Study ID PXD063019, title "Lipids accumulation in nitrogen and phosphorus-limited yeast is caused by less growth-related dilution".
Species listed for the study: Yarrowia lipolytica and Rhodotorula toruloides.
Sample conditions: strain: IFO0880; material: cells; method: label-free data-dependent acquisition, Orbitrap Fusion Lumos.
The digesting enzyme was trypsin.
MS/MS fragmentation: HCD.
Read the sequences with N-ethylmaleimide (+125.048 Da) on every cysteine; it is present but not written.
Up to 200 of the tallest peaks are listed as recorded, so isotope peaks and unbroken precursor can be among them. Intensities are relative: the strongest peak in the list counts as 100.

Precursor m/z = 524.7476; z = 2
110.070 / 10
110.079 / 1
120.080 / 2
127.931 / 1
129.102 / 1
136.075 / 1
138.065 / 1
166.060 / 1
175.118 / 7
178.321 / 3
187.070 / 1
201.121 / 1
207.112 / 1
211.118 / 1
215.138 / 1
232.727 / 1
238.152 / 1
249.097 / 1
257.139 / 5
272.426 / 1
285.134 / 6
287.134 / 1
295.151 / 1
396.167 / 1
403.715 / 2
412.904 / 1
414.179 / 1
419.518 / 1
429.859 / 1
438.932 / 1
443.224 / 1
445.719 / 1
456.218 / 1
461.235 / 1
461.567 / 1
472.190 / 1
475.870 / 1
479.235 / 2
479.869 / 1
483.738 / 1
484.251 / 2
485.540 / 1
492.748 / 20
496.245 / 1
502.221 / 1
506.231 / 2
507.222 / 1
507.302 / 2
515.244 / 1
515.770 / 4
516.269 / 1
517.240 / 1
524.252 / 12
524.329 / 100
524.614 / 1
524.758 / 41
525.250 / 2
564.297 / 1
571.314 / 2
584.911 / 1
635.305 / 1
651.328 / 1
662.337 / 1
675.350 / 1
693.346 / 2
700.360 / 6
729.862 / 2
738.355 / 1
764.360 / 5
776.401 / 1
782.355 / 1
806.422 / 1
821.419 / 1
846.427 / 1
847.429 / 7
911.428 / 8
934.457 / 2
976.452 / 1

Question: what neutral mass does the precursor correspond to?
The neutral mass is 1047.481 Da, from (m/z − 1.00728) × 2.

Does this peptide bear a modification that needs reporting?
Yes, specifically oxidation on M4.

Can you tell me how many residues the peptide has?
Number of residues: 8.

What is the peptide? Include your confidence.
HFEM[Oxidation]AIER
Probability: 0.95

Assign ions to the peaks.
110.070 = imm. H; 120.080 = imm. F; 175.118 = y1; 257.139 = a2; 285.134 = b2; 287.134 = y2-NH3; 396.167 = b3-H2O; 414.179 = b3; 456.218 = y7²⁺; 492.748 = precursor-CH4SO²⁺; 700.360 = y6-CH4SO; 764.360 = y6; 847.429 = y7-CH4SO; 911.428 = y7